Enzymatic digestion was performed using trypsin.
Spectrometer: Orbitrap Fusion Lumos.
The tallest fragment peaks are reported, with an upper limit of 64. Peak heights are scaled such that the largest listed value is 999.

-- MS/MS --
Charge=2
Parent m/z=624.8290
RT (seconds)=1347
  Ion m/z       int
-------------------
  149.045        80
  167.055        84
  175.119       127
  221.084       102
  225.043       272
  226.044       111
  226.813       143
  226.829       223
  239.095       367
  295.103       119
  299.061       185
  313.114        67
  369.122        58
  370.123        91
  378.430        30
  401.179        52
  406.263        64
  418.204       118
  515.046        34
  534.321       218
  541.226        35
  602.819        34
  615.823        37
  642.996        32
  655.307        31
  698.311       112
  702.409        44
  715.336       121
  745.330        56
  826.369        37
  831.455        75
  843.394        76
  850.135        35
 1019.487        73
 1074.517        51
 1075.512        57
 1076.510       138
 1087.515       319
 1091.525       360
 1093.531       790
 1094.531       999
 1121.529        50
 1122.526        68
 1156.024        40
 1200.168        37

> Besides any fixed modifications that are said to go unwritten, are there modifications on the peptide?
Yes, the peptide has a TMTpro tag on the N-terminus.

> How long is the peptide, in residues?
The peptide has 8 residues.

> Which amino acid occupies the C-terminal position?
Arginine [R].

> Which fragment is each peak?
175.119 [y1] | 418.204 [y3] | 715.336 [y6] | 843.394 [y7] | 406.263 [b1] | 534.321 [b2] | 702.409 [b4] | 831.455 [b5] | 401.179 [y3-NH3] | 698.311 [y6-NH3] | 826.369 [y7-NH3] | 615.823 [precursor-H2O 2+]

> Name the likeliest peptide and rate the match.
[+304.2071]-TQPAENER
Match confidence: secure
Could also be: nothing close

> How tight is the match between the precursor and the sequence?
The calculated m/z equals 624.8288; accordingly, the error equals +0.3 ppm.

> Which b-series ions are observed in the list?
b1, b2, b4 and b5.

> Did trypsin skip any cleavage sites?
The peptide contains none.

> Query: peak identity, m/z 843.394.
The annotation at m/z 843.394 is y7, which stands for the last 7 residues (QPAENER), charge 1+.